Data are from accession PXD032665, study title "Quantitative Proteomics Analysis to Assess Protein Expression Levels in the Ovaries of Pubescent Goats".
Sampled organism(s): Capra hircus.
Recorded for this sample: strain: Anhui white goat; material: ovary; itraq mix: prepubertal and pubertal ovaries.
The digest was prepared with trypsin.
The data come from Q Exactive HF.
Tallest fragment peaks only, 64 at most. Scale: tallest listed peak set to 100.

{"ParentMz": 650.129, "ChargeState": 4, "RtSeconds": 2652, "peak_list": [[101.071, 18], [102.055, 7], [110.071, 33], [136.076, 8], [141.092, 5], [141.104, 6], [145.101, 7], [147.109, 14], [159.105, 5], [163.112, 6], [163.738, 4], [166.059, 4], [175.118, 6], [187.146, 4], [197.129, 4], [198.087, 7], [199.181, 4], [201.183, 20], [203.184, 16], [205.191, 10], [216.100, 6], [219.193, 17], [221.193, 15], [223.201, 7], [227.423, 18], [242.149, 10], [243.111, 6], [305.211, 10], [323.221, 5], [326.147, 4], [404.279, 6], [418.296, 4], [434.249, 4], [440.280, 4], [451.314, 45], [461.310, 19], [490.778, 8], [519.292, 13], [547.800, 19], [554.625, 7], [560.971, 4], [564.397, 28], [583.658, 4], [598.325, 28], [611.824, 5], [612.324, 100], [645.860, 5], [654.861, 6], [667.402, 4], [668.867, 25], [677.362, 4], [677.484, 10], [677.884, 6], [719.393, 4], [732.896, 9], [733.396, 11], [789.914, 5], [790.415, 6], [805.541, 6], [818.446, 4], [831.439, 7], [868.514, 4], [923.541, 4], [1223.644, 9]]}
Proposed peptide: [+304.2054]-RPPGGPGGGGELQNTLQLIK[+304.2054] [high]
Mods: an iTRAQ 8-plex tag on the N-terminus and an iTRAQ 8-plex tag on K20 | Order taken from the database: P2-G7, T15-L16
Peak annotations: [(101.071, "Q immonium"), (102.055, "E immonium"), (242.149, "int. LQ"), (305.211, "intact tag"), (326.147, "int. PGGGG"), (451.314, "y(1)"), (461.310, "b(1)"), (490.778, "b(8) 2+"), (519.292, "b(9) 2+"), (547.800, "b(10) 2+"), (564.397, "y(2)"), (612.324, "b(11) 2+"), (668.867, "b(12) 2+"), (677.484, "y(3)"), (732.896, "b(13) 2+"), (733.396, "b(13) 2+ isotope"), (789.914, "b(14) 2+"), (790.415, "b(14) 2+ isotope"), (805.541, "y(4)"), (831.439, "b(15)-H2O 2+"), (923.541, "b(7)"), (1223.644, "b(11)")]